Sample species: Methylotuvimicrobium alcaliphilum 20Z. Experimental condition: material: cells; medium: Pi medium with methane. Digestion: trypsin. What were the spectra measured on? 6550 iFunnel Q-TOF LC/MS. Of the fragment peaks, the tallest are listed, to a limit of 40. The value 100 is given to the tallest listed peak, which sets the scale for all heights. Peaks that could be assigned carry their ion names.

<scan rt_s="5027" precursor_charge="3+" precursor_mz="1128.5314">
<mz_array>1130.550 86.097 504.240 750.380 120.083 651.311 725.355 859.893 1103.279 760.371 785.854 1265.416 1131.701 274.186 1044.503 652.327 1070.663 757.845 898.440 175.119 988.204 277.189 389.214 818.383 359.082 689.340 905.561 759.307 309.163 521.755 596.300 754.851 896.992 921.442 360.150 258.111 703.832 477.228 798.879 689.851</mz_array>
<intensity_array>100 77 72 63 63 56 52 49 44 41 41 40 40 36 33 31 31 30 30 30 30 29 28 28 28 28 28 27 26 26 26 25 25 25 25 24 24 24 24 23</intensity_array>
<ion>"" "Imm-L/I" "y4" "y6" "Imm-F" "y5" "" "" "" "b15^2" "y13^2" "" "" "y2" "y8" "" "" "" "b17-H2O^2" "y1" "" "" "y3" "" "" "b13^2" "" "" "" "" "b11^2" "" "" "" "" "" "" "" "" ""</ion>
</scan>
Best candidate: RAEAYLESTGIADAAFFGPENEFFVFDDVR (prob. 0.90)
Source protein: Glutamine synthetase (glnA, G4T2S0) | Residues: 111-140 | Organism: Methylotuvimicrobium alcaliphilum | Neutral mass: 3382.572 Da